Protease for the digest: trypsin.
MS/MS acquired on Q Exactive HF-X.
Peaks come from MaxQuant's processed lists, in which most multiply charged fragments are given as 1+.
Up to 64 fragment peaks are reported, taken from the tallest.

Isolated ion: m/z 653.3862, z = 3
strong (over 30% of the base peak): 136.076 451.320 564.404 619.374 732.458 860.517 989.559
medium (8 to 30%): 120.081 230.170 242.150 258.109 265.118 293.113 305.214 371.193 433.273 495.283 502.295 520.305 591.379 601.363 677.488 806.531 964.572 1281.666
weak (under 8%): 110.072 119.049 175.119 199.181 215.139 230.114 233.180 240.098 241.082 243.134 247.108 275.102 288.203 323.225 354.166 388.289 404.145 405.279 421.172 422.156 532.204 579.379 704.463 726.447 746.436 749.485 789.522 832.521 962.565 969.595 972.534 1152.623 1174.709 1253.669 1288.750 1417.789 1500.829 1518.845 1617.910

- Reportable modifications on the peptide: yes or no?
  Yes. The peptide carries the following: a TMTpro tag on the N-terminus and a TMTpro tag on K11.

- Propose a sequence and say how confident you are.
  [TMTpro]-QSVLQEYEILK[TMTpro] (99%)

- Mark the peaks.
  [(451.320, "y1 +K[TMTpro]"), (564.404, "y2 +L"), (677.488, "y3 +I"), (806.531, "y4 +E"), (969.595, "y5 +Y"), (433.273, "b1 +[TMTpro]-Q"), (520.305, "b2 +S"), (619.374, "b3 +V"), (732.458, "b4 +L"), (860.517, "b5 +Q"), (989.559, "b6 +E"), (1152.623, "b7 +Y"), (1281.666, "b8 +E"), (502.295, "b2-H2O"), (601.363, "b3-H2O"), (972.534, "b6-NH3"), (405.279, "a1"), (591.379, "a3"), (704.463, "a4"), (832.521, "a5"), (1253.669, "a8"), (215.139, "internal EI-CO"), (230.114, "internal QE-CO"), (240.098, "internal QE-H2O"), (242.150, "internal LQ"), (243.134, "internal EI"), (258.109, "internal QE"), (265.118, "internal EY-CO"), (275.102, "internal EY-H2O"), (293.113, "internal EY"), (371.193, "internal LQE"), (404.145, "internal EYE-H2O"), (421.172, "internal QEY"), (422.156, "internal EYE"), (136.076, "Y immonium"), (305.214, "tag ion")]

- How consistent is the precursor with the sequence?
  Since the calculated m/z is 653.3867, the error works out to -0.7 ppm.

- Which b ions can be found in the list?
  b1, b2, b3, b4, b5, b6, b7 and b8.

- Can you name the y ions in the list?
  y1, y2, y3, y4 and y5.

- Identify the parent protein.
  non-specific serine/threonine protein kinase (SPEG, A0A9F5IYB1), residues 3195 to 3205.